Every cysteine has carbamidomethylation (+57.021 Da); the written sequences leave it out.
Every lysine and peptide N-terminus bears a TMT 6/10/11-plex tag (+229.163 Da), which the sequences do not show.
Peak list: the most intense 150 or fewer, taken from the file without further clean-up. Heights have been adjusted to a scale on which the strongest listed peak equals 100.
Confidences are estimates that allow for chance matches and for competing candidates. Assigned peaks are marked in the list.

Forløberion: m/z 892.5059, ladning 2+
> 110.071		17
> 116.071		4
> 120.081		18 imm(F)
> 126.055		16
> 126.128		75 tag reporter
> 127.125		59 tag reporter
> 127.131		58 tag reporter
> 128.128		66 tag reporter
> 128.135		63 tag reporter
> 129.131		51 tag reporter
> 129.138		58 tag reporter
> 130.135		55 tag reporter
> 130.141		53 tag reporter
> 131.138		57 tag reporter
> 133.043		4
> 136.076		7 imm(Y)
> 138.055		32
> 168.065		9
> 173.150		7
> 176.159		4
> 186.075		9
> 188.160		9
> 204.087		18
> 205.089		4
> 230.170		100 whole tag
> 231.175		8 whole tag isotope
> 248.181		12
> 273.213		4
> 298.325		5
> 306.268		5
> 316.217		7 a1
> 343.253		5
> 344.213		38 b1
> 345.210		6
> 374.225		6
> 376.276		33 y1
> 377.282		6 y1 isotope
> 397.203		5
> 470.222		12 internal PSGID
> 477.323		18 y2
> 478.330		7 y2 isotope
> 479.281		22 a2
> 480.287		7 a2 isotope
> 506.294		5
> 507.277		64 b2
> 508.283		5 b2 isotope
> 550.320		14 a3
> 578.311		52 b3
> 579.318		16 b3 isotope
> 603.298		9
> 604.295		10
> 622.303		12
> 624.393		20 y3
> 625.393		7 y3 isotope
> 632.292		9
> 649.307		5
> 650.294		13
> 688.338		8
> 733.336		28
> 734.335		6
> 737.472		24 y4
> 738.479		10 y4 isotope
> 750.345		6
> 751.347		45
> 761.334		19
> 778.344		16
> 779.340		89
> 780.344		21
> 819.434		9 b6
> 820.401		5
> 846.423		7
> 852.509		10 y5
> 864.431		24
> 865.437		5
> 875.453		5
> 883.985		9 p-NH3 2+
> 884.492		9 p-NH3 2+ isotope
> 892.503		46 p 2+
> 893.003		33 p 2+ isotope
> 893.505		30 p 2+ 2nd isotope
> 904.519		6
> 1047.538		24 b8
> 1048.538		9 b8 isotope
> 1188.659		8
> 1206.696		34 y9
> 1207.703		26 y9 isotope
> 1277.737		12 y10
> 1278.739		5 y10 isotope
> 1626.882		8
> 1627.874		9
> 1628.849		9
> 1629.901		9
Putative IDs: {"NYAPSGIDIFTK": "99%"}
Molecular formula: C77[13C]8H132N16[15N]2O23
Bond coverage: 9 of 11
Measured neutral mass: 1782.997 Da
Cleavage: one end was not made by the enzyme
Residues whose order the peaks leave open: P4-G6

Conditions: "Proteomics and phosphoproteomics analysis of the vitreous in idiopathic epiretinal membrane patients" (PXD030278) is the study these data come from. The sample derives from Homo sapiens. Conditions of this sample: material: vitreous humor. Peptides were generated by digestion with trypsin. Acquisition: HCD on Orbitrap Exploris 480.